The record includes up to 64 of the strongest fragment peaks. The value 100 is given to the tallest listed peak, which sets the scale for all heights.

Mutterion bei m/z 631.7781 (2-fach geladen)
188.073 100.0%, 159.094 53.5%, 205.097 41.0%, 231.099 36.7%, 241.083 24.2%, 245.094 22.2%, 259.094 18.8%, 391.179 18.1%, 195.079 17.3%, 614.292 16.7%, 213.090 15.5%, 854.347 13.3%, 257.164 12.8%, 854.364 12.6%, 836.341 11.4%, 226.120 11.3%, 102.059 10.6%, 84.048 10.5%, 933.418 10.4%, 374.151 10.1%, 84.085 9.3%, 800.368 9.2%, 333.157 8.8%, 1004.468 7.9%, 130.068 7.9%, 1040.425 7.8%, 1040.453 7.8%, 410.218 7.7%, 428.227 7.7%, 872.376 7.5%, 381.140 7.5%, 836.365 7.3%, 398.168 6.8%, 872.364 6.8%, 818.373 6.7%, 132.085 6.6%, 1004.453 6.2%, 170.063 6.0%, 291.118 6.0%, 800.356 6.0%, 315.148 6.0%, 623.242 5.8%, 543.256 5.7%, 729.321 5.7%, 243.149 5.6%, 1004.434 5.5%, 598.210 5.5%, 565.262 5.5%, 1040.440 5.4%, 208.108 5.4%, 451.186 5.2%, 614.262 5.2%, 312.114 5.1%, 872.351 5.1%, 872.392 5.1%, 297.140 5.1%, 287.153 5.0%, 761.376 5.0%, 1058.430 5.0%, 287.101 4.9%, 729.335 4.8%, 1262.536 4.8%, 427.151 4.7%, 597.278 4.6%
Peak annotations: 159.094 -> W immonium, 205.097 -> y(1), 231.099 -> a(2), 241.083 -> b(2)-H2O, 259.094 -> b(2), 287.101 -> DGN internal, 312.114 -> b(3)-H2O, 391.179 -> y(2), 427.151 -> b(4)-H2O, 428.227 -> GNKQ internal, 598.210 -> b(6)-H2O, 761.376 -> y(5), 854.364 -> b(8)-H2O, 872.376 -> b(8), 933.418 -> y(7), 1004.453 -> y(8), 1040.440 -> b(9)-H2O
Top hit: EEADGNKQWW - 99%
Elemental formula: C56H75N15O19 | Calculated mass: 1261.5364 Da | Precursor error: +4.2 ppm | Explained intensity: 36% | Protein match: Oxygen-dependent coproporphyrinogen-III oxidase, mitochondrial (CPOX, P36551) | Position in protein: 267-276 | Observed mass: 1261.542 Da

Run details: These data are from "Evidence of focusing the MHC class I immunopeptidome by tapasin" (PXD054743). Taxonomy: Homo sapiens. The study asks whether the peptide-editing chaperone tapasin focuses the MHC class I peptide repertoire toward high-affinity ligands. MHC class I peptides were eluted from 721.220 cells engineered to express tapasin and one of three closely related allomorphs: HLA-B*44:02 (tapasin dependent), HLA-B*44:05 (tapasin independent) or HLA-B*44:05 W147A (tapasin dependent). The peptides of each line were fractionated into pools and analysed by mass spectrometry. Digestion protocol: none (no protease). The mass spectrometer was TripleTOF 5600.